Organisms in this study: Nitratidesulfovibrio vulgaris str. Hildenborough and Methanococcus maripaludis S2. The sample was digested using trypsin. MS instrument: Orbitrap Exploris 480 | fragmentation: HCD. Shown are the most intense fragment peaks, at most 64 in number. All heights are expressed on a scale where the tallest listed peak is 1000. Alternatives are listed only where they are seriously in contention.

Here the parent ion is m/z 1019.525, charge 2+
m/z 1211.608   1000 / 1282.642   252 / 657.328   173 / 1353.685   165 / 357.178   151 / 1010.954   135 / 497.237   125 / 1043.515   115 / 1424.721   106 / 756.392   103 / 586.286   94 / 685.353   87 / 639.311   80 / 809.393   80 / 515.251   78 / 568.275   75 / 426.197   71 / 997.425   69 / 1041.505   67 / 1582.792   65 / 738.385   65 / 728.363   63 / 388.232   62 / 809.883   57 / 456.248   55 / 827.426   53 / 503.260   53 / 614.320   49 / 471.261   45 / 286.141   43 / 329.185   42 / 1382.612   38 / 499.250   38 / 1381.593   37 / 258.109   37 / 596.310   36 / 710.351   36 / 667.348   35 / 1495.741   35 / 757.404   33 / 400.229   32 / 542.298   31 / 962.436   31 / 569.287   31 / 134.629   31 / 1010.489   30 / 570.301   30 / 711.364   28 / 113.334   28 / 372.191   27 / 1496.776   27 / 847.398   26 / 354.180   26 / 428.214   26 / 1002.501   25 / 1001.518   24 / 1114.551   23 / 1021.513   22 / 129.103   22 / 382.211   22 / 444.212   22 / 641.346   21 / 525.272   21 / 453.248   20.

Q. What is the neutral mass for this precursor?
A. From (m/z − 1.00728) × 2 we get 2037.035 Da.

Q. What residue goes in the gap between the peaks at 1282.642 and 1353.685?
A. The separation is 71.043, consistent with alanine (A) at residue mass 71.037.

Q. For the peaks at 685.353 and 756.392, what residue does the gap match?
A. With a residue mass of 71.037, alanine (A) matches the gap of 71.039.

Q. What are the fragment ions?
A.
258.109 int. DAA
286.141 b3
329.185 a4
357.178 b4
388.232 y4
456.248 b5
503.260 y5
525.272 b6-H2O
596.310 b7-H2O
614.320 b7
667.348 b8-H2O
685.353 b8
738.385 b9-H2O
756.392 b9
827.426 b10
847.398 y9
1043.515 y11
1114.551 y12
1211.608 y13
1282.642 y14
1353.685 y15
1424.721 y16
1495.741 y17
1582.792 y18

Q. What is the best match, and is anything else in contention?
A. VDAAVSAAAAPAPVSAADDAAAR (99%)